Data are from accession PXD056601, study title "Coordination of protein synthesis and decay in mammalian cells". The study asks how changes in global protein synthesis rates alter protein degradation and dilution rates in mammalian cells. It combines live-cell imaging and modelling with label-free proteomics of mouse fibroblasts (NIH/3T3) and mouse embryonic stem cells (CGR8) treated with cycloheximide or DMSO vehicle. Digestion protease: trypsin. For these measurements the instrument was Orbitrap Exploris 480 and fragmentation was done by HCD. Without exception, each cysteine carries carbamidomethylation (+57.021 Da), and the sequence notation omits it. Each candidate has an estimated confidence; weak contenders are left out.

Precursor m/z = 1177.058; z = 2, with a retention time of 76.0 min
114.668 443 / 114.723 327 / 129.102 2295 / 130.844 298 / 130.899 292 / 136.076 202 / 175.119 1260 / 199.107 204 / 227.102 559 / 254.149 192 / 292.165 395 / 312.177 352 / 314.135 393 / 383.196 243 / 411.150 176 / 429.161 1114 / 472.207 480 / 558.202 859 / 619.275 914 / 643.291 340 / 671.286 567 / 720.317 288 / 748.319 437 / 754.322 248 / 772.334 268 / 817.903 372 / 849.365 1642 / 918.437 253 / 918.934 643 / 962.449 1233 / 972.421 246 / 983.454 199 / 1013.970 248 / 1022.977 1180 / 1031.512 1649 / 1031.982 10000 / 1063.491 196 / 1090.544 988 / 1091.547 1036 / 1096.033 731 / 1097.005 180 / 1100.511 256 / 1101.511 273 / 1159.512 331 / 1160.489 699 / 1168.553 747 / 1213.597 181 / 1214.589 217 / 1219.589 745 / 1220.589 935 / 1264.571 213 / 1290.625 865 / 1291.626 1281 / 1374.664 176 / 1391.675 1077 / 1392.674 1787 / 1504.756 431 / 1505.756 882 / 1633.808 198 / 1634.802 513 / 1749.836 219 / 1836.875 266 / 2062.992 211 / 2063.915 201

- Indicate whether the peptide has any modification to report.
  The answer is no.

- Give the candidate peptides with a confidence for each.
  YKPESDELTAEKITEFCHR
P(correct): 0.99

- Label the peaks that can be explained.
  136.08: imm Y
175.12: y1
292.17: b2
312.18: y2
314.14: int. PES
429.16: int. PESD
472.21: y3
558.20: int. PESDE
619.28: y4
671.29: int. PESDEL
720.32: b6
748.32: y5
849.37: b7
918.44: y15++
962.45: b8
1022.98: y17-NH3++
1063.49: b9
1090.54: y8
1091.55: y8 13C
1168.55: prec-NH3++
1219.59: y9
1220.59: y9 13C
1290.63: y10
1291.63: y10 13C
1391.68: b12
1392.67: b12 13C
1504.76: b13
1633.81: y13